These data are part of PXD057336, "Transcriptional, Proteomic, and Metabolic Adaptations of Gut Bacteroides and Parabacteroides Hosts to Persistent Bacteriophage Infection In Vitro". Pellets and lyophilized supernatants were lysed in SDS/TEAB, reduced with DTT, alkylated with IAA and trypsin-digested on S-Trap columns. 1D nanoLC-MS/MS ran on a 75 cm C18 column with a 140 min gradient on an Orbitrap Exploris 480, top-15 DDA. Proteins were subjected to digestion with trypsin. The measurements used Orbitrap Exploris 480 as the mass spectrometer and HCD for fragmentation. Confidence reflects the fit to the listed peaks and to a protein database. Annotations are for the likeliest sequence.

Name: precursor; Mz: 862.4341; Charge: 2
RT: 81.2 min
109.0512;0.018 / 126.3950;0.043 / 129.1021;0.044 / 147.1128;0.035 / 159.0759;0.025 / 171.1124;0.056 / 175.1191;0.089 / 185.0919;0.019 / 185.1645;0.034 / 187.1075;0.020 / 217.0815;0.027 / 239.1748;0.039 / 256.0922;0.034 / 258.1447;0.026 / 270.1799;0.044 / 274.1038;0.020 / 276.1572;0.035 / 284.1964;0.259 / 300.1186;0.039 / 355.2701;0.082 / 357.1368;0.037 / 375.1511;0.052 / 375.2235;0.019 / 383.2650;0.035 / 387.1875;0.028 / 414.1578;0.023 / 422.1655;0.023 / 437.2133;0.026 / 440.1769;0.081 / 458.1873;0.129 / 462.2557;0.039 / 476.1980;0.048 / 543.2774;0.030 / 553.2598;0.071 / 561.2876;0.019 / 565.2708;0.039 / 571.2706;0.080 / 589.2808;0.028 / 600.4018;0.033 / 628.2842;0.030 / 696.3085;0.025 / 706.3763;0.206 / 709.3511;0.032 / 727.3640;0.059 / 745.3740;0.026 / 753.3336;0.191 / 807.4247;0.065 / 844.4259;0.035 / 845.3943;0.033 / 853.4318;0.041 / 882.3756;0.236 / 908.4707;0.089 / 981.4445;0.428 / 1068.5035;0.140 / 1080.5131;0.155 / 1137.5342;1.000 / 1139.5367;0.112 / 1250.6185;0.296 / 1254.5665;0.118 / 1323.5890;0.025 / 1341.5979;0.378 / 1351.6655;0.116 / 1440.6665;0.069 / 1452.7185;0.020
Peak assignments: 147.1128: y1, 276.1572: y2, 375.2235: y3, 462.2557: y4, 706.3763: y6, 807.4247: y7, 908.4707: y8, 1068.5035: y9, 1139.5367: y10, 1254.5665: y11, 1341.5979: y12, 1440.6665: y13, 171.1124: b2, 284.1964: b3, 383.2650: b4, 129.1021: y1-H2O, 258.1447: y2-H2O, 1323.5890: y12-H2O, 355.2701: a4, 853.4318: precursor-H2O^2, 270.1799: int(GLV)
Rank 1: LGLVSDAC(+57.02)TTPFSVEK, probability 0.99
Formula: C75H122N18O26S
Theoretical neutral mass: 1722.8498 Da
Precursor error: +2.2 ppm
Share of listed intensity explained: 33%
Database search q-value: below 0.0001
Source protein: Endonuclease III (nth, A0A6N2TC59)
Protein positions: 149-164
Precursor neutral mass: 1722.854 Da
Stretches of unproven order: L1-G2, P11-F12
Probable second peptide in the scan: GTDTTIGVVEGMQFDR [z=2] - 159.0759: b2, 175.1191: y1, 274.1038: b3, 375.1511: b4, 437.2133: y3, 476.1980: b5, 565.2708: y4, 589.2808: b6, 696.3085: y5, 745.3740: b8, 753.3336: y6, 882.3756: y7, 981.4445: y8, 1080.5131: y9, 1137.5342: y10, 1250.6185: y11, 1351.6655: y12, 1452.7185: y13